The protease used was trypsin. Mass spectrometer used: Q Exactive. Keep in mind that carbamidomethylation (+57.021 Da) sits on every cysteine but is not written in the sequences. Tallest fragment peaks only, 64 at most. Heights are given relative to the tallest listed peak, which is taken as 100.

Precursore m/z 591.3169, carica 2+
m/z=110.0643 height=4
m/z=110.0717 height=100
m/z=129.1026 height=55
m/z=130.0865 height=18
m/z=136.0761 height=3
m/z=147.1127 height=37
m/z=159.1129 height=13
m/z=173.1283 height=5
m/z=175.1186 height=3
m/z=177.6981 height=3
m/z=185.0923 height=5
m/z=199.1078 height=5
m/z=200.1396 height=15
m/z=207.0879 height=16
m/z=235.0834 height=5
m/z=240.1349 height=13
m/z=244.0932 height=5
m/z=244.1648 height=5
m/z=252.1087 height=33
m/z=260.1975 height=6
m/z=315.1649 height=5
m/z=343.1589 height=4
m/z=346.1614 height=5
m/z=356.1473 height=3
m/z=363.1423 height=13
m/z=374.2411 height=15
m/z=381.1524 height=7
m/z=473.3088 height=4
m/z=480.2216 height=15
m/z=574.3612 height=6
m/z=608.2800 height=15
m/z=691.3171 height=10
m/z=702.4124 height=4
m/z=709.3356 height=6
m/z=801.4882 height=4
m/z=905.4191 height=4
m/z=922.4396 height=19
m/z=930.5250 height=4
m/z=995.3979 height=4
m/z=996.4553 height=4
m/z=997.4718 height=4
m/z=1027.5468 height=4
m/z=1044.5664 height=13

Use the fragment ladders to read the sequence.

In neutral form, the 2+ precursor at m/z 591.3169 has a mass of 1180.619 Da.

y series, read from the C-terminus, beginning at water plus a proton (19.018):
y1 147.1127: +128.0949 = K
y2 260.1975: +113.0848 = L/I
y3 374.2411: +114.0436 = N
y4 473.3088: +99.0677 = V
y5 574.3612: +101.0524 = T
y6 702.4124: +128.0512 = Q
y7 801.4882: +99.0758 = V
y8 930.5250: +129.0368 = E
y9 1044.5664: +114.0414 = N
From: last y ion; to: whole peptide (MH+); difference: 137.06 = H

Series: b; read from: N-terminus; start: a proton (1.007):
b2 252.1087: +251.1014 = maybe H + N; order not shown
b3 381.1524: +129.0437 = E
b4 480.2216: +99.0692 = V
b5 608.2800: +128.0584 = Q
b6 709.3356: +101.0556 = T
b8 922.4396: +213.1040 = maybe G + R, or N + V; order not shown
Going from the last b ion to the whole peptide (MH+ minus water): 241.18 = maybe K + L/I; order not shown

For the matched peptide, HNEVQTVNIK, the calculated mass is 1180.620 Da. Caveat: nothing in these steps tells L from I.

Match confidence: almost certain, 99%
Peak labels:
m/z 110.0717: Imm-H
m/z 129.1026: y1-18
m/z 130.0865: y1-17
m/z 147.1127: y1
m/z 235.0834: b2-17
m/z 244.0932: internal-NE
m/z 252.1087: b2
m/z 260.1975: y2
m/z 315.1649: internal-TVN
m/z 343.1589: internal-NEV
m/z 346.1614: b6-18^2
m/z 363.1423: b3-18
m/z 374.2411: y3
m/z 381.1524: b3
m/z 473.3088: y4
m/z 480.2216: b4
m/z 574.3612: y5
m/z 608.2800: b5
m/z 691.3171: b6-18
m/z 702.4124: y6
m/z 709.3356: b6
m/z 801.4882: y7
m/z 905.4191: b8-17
m/z 922.4396: b8
m/z 930.5250: y8
m/z 1027.5468: y9-17
m/z 1044.5664: y9